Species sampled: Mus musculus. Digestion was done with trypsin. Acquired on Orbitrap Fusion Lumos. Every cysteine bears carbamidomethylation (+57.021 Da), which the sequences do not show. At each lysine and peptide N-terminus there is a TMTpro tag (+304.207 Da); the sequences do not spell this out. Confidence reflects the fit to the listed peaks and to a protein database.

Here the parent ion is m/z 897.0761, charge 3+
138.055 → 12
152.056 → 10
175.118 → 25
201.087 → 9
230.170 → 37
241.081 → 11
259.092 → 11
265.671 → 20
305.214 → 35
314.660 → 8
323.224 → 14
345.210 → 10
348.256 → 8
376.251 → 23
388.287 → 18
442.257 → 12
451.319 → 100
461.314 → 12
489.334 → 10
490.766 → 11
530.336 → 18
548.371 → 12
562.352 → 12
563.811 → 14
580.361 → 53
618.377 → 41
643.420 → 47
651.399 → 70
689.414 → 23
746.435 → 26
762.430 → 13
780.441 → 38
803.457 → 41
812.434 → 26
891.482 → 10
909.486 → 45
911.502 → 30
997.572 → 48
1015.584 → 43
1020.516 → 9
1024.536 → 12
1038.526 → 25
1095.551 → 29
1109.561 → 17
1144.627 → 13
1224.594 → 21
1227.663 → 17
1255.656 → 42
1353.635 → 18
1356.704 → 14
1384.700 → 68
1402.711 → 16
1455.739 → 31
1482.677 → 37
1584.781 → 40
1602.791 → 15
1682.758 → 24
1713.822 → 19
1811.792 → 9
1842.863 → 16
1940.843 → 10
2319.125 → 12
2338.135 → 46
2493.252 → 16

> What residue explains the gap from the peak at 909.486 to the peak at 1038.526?
Difference 129.040, in line with glutamate (E) (residue mass 129.043).

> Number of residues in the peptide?
A total of 17 residues.

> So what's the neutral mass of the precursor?
2688.206 Da [(m/z − 1.00728) × 3].

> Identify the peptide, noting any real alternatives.
1) RS[Phospho]LAVS[Phospho]DEEEAEEEAEK [99%]

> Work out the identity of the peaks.
m/z 201.087: EA internal
m/z 241.081: EE-H2O internal
m/z 259.092: EE internal
m/z 265.671: b2-H3PO4 2+
m/z 305.214: tag ion
m/z 314.660: b2 2+
m/z 451.319: y1
m/z 461.314: b1
m/z 490.766: b6-H3PO4 2+
m/z 530.336: b2-H3PO4
m/z 562.352: y2-H2O
m/z 580.361: y2
m/z 643.420: b3-H3PO4
m/z 651.399: y3
m/z 762.430: y4-H2O
m/z 780.441: y4
m/z 812.434: b4
m/z 909.486: y5
m/z 911.502: b5
m/z 1020.516: y6-H2O
m/z 1038.526: y6
m/z 1095.551: b7-H3PO4
m/z 1109.561: y7
m/z 1224.594: b8-H3PO4
m/z 1353.635: b9-H3PO4
m/z 1482.677: b10-H3PO4
m/z 1682.758: b12-H3PO4
m/z 1811.792: b13-H3PO4
m/z 1940.843: b14-H3PO4